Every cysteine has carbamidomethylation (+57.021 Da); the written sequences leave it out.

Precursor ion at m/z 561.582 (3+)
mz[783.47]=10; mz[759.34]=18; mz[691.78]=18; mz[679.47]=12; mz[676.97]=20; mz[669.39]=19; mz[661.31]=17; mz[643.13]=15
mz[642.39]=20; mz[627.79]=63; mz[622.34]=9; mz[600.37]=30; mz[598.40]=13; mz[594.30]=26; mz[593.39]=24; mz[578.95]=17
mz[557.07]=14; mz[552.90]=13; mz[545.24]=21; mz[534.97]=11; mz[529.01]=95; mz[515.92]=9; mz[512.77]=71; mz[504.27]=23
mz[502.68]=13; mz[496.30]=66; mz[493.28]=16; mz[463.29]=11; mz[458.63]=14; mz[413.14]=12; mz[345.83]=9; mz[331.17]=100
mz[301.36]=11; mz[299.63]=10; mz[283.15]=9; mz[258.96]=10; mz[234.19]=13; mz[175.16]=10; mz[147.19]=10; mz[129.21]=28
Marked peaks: 147.19: y1 +K, 234.19: y2 +S, 331.17: y3 +P, 600.37: y6 +PGD, 545.24: y10²⁺, 594.30: b5, 676.97: b12²⁺, 669.39: y7-H3PO4, 593.39: b6-H3PO4, 345.83: b7-H3PO4²⁺, 493.28: b9-H3PO4²⁺, 627.79: b12-H3PO4²⁺, 129.21: y1-H2O or b3²⁺, 496.30: b5-H3PO4 or y10-H3PO4²⁺, 529.01: p-H3PO4³⁺
Candidates, best first:
- AANRT(+79.97)PPKS(+79.97)PGDPSK - 0.95
PTMs: phosphorylation on T5 and phosphorylation on S9
Chemical formula: C64H109N21O28P2
Matched intensity: 58%
Bond coverage: 5 of 14
Source protein: Tubulin polymerization-promoting protein (TPPP, O94811)
Protein positions: 10-24
Residues whose order the peaks leave open: A1-T5, P6-S9, P10-D12

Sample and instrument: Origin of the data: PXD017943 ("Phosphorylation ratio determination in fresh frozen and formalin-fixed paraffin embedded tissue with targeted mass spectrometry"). Organism(s): Homo sapiens. Sample conditions: material: formalin-fixed paraffin-embedded brain tissue; clinical group: glioblastoma multiforme. Instrument: Orbitrap Fusion Lumos. MS2 resolution: low (0.5 m/z tolerance).